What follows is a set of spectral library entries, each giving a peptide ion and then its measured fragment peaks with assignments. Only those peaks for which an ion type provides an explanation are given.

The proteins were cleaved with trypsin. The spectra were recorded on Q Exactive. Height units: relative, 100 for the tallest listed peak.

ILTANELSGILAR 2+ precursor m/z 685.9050
```text
145.10/14 [int TA-CO]
173.09/8 [int TA]
175.12/41 [y(1)]
187.14/18 [int LT-CO]
199.18/100 [a(2)]
215.14/8 [int LT]
227.18/54 [b(2)]
244.09/16 [int NE]
342.21/6 [y(3)-NH3]
359.24/7 [y(3)]
529.34/9 [y(5)]
616.38/56 [y(6)]
729.46/59 [y(7)]
858.50/15 [y(8)]
1043.58/26 [y(10)]
1144.64/66 [y(11)]
```
ID confidence: very strong

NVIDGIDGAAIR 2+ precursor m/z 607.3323
```text
175.12/13 [y(1)]
186.12/100 [a(2)]
200.10/2 [int GAA]
214.12/36 [b(2)]
229.12/2 [int ID]
271.18/2 [y(2)-NH3]
286.14/4 [int IDG]
327.21/4 [b(3)]
487.30/45 [y(5)]
602.33/14 [y(6)]
772.43/30 [y(8)]
887.46/38 [y(9)]
1000.54/20 [y(10)]
```
ID confidence: very strong

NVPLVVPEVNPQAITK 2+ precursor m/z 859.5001
```text
101.07/4 [imm. Q]
102.06/2 [imm. E]
129.10/10 [y(1)-H2O]
130.09/3 [y(1)-NH3]
147.11/8 [y(1)]
186.12/36 [a(2)]
214.12/14 [b(2)]
248.16/3 [y(2)]
297.16/11 [int PQA]
310.21/100 [int VPL]
311.17/5 [b(3)]
326.17/3 [int VPE]
409.28/9 [int VPLV]
410.24/3 [int PQAI]
411.20/5 [int NPQA]
424.26/8 [b(4)]
440.21/11 [int PEVN]
511.29/2 [int PQAIT]
523.32/3 [b(5)]
657.39/32 [y(6)]
771.44/6 [y(7)]
1096.60/53 [y(10)]
1195.67/15 [y(11)]
```
ID confidence: very strong